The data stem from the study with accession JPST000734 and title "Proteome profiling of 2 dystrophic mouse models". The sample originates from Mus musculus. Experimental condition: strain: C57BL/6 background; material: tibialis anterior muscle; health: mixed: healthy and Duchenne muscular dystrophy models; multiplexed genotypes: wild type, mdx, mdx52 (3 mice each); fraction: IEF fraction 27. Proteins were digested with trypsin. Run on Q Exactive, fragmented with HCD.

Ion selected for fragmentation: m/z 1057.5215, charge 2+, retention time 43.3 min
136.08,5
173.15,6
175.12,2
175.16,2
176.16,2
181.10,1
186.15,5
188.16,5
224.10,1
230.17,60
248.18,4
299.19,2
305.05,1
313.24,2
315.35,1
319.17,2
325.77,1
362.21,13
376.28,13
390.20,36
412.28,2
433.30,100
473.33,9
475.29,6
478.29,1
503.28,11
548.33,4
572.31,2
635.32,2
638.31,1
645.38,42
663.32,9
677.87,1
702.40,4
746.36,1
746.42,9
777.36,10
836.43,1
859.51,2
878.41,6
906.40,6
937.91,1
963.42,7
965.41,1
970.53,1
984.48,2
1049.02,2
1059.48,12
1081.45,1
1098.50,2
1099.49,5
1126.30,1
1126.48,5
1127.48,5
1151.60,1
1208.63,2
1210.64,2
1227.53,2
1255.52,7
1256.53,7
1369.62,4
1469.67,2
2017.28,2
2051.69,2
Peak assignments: 136.08 [imm. Y] | 230.17 [tag ion] | 362.21 [a1] | 376.28 [y1] | 390.20 [b1] | 433.30 [y2] | 475.29 [a2] | 503.28 [b2] | 548.33 [y3] | 635.32 [a3] | 645.38 [y4] | 663.32 [b3] | 746.42 [y5] | 777.36 [b4] | 859.51 [y6] | 878.41 [a5] | 906.40 [b5] | 963.42 [b6] | 970.53 [y7-H2O] | 1098.50 [a7] | 1126.48 [b7] | 1127.48 [b7 isotope] | 1151.60 [y8] | 1208.63 [y9] | 1227.53 [a8] | 1255.52 [b8] | 1256.53 [b8 isotope] | 1469.67 [b10]
Candidate: (tmt)-C(cam)LC(cam)NEGYELTPDGK(tmt) (0.99)
Chemical formula: C84[13C]8H146N20[15N]2O30S2
Calculated monoisotopic mass: 2113.0226 Da
Precursor error: +2.8 ppm
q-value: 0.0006
Source protein: Fibrillin-2 (Fbn2, Q61555)
Residues: 1992-2005
Species: Mus musculus
Measured neutral mass: 2113.028 Da
Residues the ladder does not order: none